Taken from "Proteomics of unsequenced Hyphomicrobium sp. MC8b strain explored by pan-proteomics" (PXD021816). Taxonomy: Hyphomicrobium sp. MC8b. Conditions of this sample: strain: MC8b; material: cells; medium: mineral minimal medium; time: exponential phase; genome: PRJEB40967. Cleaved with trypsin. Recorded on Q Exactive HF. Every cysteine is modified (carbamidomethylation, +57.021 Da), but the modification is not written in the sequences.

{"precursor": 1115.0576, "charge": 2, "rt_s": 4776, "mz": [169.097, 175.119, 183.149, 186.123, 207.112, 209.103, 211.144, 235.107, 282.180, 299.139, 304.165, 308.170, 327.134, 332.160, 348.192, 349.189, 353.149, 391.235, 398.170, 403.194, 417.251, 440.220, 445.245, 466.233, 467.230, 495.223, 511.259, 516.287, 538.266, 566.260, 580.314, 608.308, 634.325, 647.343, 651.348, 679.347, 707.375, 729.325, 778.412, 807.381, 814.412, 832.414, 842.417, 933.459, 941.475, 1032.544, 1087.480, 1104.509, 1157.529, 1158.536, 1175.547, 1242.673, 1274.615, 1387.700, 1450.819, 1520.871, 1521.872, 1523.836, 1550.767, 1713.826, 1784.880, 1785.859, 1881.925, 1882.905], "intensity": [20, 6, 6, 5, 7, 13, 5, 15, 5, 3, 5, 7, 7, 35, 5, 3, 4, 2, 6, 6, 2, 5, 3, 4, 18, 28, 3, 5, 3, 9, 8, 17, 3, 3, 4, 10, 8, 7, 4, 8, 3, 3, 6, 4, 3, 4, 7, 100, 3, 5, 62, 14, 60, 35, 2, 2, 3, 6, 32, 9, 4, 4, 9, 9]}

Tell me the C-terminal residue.
R (arginine).

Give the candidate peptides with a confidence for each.
YALPAYYIVAPAECSSNLAR [99%]

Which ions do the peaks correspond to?
internal-PA at 169.097; y1 at 175.119; internal-LP-CO at 183.149; a2 at 207.112; internal-LP at 211.144; b2 at 235.107; internal-ALP at 282.180; internal-YY-CO at 299.139; internal-YY at 327.134; internal-PAY at 332.160; b3 at 348.192; internal-AYY at 398.170; a4 at 417.251; internal-YYI at 440.220; b4 at 445.245; internal-PAYY at 495.223; internal-AYYI at 511.259; b5 at 516.287; internal-PAYYI at 608.308; y6 at 647.343; a6 at 651.348; b6 at 679.347; internal-PAYYIV at 707.375; y7 at 807.381; a7 at 814.412; b7 at 842.417; y10-NH3 at 1087.480; y10 at 1104.509; y11-H2O at 1157.529; y11 at 1175.547; y12 at 1274.615; y13 at 1387.700; y14 at 1550.767; y15 at 1713.826; y16 at 1784.880; y17 at 1881.925

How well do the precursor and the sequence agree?
The error is +3.2 ppm relative to the theoretical m/z of 1115.0541.

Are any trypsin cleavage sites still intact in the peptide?
Zero missed sites.

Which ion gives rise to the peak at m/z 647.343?
The signal at m/z 647.343 is annotated y6: the last 6 residues (SSNLAR), charge 1+.